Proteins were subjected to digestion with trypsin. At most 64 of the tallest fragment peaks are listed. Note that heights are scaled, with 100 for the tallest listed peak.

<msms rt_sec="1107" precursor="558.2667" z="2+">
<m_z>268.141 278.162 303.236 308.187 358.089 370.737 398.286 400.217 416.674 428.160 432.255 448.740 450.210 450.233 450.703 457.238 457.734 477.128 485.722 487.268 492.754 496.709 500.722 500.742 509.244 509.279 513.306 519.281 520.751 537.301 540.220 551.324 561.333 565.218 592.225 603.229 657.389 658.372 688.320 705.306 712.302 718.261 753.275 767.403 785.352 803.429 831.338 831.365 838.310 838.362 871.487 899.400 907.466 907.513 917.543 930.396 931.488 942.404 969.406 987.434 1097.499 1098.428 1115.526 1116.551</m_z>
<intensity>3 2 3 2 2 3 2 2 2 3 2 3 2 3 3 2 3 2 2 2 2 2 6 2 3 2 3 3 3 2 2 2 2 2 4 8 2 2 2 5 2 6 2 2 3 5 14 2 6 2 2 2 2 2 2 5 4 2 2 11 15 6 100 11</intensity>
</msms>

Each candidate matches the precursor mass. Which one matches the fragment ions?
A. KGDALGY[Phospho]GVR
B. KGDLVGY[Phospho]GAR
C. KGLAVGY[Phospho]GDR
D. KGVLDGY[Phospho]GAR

Option D. The b and y ions that match come to 2 for A, 4 for B, 2 for C and 6 for D.

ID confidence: secure
Interpreted peaks: 509.279 precursor-H3PO4^2, 513.306 b5, 603.229 y5, 718.261 y6, 831.338 y7, 930.396 y8, 969.406 y9-H2O, 987.434 y9, 1115.526 precursor